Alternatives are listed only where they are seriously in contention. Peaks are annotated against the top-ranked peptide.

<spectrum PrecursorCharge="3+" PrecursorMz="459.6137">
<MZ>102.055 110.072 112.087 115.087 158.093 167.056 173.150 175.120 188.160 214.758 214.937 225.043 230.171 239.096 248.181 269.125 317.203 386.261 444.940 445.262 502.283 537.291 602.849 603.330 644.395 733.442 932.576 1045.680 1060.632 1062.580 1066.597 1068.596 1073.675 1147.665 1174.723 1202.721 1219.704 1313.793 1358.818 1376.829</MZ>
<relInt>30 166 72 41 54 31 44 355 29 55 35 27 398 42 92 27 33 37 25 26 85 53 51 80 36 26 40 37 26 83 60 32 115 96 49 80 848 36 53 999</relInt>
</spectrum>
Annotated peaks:
102.055: immonium E
112.087: immonium R-NH3
158.093: y1-NH3
175.120: y1
230.171: cleaved tag
317.203: b1
445.262: b2
502.283: b3
603.330: b4
644.395: y3-NH3
932.576: y6
1045.680: a6
1060.632: y7
1073.675: b6
1174.723: a7
1202.721: b7
1376.829: precursor
Putative peptide: (tmt)-SQGTLK(tmt)ER
Probability correct: 99%
Theoretical neutral mass: 1375.8189 Da
Precursor mass error: +0.3 ppm
Matched intensity: 56%
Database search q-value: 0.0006
Observed mass: 1375.819 Da

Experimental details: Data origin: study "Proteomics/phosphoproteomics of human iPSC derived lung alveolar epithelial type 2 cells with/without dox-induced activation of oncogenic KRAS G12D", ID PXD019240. The sample was sourced from Homo sapiens. Conditions of this sample: strain: iPSC line with NKX2-1 GFP and SFTPC tdTomato reporters; material: iPSC-derived alveolar epithelial type 2 cells; genotype: doxycycline-inducible KRAS G12D in AAVS1; extract: whole proteome; tmt mix: doxycycline vs vehicle. Enzyme used for proteolysis: trypsin. Recorded on Q Exactive HF-X. Where isotope peaks gave a fragment's charge, it was converted to its singly charged m/z.